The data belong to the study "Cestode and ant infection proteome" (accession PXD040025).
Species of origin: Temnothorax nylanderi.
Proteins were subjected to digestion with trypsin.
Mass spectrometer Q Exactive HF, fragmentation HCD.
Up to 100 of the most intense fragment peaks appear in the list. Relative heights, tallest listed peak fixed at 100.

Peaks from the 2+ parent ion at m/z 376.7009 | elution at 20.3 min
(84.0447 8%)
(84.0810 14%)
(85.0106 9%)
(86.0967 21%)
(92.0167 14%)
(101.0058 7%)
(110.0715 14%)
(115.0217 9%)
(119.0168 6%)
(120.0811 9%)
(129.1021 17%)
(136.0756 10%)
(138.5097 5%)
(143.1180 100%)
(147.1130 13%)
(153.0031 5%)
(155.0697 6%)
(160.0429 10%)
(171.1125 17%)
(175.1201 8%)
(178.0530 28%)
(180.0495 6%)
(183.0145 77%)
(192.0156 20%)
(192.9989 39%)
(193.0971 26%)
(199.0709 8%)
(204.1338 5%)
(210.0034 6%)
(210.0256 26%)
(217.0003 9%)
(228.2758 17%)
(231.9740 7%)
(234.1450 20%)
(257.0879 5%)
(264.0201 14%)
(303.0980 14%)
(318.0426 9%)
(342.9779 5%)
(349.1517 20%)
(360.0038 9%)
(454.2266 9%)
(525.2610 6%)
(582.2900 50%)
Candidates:
#1 LGGAYGSK	95%
PTMs: none
Chemical formula: C33H53N9O11
Monoisotopic mass: 751.3865 Da
Bonds covered: 5 of 7
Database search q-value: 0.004
Measured neutral mass: 751.387 Da
Residues whose order the peaks leave open: L1-G2, Y5-G6
Fragment assignments: 84.0810 is K-NH3 immonium | 86.0967 is L/I immonium | 129.1021 is y1-H2O+ | 136.0756 is Y immonium | 143.1180 is a2+ | 147.1130 is y1+ | 171.1125 is b2+ | 234.1450 is y2+ | 349.1517 is GGAY internal | 454.2266 is y4+ | 525.2610 is y5+ | 582.2900 is y6+